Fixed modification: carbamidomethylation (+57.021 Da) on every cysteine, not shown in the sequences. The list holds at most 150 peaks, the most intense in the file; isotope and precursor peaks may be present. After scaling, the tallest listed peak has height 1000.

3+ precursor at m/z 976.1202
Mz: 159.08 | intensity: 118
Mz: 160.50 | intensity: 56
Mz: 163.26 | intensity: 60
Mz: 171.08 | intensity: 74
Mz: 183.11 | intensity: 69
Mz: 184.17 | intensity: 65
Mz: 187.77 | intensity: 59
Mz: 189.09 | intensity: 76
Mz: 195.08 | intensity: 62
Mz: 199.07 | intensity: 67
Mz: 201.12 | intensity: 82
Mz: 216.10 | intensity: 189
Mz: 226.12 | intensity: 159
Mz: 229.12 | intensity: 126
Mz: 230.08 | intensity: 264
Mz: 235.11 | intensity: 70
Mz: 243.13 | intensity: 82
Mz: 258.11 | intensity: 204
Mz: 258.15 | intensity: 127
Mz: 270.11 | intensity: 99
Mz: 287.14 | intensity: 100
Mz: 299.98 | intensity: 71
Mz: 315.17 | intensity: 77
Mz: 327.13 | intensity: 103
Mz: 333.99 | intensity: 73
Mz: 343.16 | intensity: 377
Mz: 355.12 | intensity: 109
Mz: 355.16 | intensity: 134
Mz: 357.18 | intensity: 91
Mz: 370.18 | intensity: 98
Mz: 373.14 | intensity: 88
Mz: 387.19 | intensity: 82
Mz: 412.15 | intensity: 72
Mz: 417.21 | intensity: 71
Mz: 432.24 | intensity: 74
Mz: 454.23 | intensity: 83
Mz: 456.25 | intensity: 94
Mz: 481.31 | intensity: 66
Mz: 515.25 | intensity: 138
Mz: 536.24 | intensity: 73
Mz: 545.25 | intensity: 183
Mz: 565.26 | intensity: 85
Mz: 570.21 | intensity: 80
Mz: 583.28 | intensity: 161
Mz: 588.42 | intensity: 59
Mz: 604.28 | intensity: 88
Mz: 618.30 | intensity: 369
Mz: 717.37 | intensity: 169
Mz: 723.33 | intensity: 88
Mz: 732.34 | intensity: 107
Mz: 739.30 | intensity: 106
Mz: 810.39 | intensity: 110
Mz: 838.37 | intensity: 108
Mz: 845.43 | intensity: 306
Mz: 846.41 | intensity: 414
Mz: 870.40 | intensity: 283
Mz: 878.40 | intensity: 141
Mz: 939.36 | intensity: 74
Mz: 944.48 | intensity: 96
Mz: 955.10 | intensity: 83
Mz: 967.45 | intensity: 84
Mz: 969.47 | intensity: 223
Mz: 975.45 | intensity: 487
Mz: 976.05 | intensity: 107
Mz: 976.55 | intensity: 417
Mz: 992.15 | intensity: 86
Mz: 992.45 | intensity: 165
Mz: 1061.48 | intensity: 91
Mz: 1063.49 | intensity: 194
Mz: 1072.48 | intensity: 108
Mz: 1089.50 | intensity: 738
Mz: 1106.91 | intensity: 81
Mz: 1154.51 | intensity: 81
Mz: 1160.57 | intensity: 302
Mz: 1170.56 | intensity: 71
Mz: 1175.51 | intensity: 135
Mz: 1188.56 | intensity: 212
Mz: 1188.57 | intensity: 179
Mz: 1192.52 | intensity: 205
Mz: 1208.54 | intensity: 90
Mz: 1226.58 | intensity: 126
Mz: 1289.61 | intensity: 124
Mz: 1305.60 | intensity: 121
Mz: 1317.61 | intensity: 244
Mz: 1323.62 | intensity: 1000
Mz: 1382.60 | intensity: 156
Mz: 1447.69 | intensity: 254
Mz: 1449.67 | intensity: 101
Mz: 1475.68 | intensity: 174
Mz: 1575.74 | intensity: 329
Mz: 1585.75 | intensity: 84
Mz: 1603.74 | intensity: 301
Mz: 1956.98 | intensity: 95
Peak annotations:
y5	583.28
y8	870.40
y9	969.47
y12	1226.58
y13	1323.62
b3	432.24
b5	618.30
b6	717.37
b7	846.41
b9	1089.50
b9^2+	545.25
b10	1188.56
b11	1317.61
b13	1475.68
b14	1603.74
y2-H2O	243.13
y12-H2O	1208.54
y13-H2O	1305.60
y19-H2O^2+	967.45
b9-NH3	1072.48
b9-H2O^2+	536.24
b10-H2O	1170.56
b14-H2O	1585.75
a10	1160.57
a11	1289.61
a13	1447.69
a14	1575.74
internal-SA	159.08
internal-VE-CO	201.12
internal-QP	226.12
internal-VE	229.12
internal-GAE	258.11
internal-VGT	258.15
internal-SAQ	287.14
internal-ENV	343.16
internal-EEN-H2O	355.12
internal-PGAE	355.16
internal-GAEV	357.18
internal-EEN	373.14
internal-VESA	387.19
internal-PGAEV	454.23
What it could be:
1. FQRADVEENVESAQPGAEVGTEHNAEL: 0.99
PTMs: none; Molecular formula: C122H188N36O48; Theoretical neutral mass: 2925.3377 Da; Precursor error: +0.4 ppm; Intensity explained: 57%; Cleavages seen: 13 of 26; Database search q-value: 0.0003; Observed mass: 2925.339 Da

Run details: Source organism: Caenorhabditis elegans. Recorded for this sample: strain: syp-4::ha(ie29); gfp::cosa-1(meIs8); genotype: HA-tagged SYP-4, GFP-tagged COSA-1; material: meiotic nuclei from germline; time: young adult (48 hours after L1); medium: peptone-enriched nematode growth medium with E. coli OP50; treatment: bait: anti-HA antibody (SYP-4::HA); extract: anti-HA immunoprecipitation, in-gel digestion. Digestion of the proteins employed chymotrypsin.